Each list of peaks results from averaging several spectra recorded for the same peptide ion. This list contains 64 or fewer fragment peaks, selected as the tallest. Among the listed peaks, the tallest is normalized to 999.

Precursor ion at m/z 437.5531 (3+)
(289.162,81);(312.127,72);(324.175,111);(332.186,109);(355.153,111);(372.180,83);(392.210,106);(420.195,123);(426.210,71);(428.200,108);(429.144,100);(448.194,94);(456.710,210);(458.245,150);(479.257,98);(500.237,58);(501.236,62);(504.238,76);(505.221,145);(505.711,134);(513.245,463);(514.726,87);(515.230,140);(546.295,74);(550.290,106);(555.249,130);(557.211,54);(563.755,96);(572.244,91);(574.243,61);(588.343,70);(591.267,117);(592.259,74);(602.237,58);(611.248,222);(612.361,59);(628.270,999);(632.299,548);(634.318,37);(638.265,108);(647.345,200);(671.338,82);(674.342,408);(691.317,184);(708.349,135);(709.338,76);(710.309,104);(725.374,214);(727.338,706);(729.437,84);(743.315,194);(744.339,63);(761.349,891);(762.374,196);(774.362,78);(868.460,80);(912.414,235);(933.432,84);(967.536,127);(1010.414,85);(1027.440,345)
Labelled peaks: 426.21 y4, 513.25 y5 +S, 628.27 y6 +D, 727.34 y7 +V, 428.20 y8²⁺ +Q, 912.41 y9 +G, 456.71 y9²⁺, 1027.44 y10 +D, 563.76 y11²⁺ +V, 611.25 y6-NH3, 710.31 y7-NH3, 448.19 y9-NH3²⁺, 1010.41 y10-NH3, 505.22 y10-H2O²⁺, 505.71 y10-NH3²⁺, 555.25 y11-NH3²⁺
Peptide call: IAVDGQVDSHGGR (prob. 0.99)
Modified residues: none
Formula: C53H87N19O20
Calculated mass: 1309.6375 Da
Explained intensity: 40%
Residues whose order the peaks leave open: I1-A2, H10-R13

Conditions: Sample source (organism): Zea mays. The data were collected using CID fragmentation.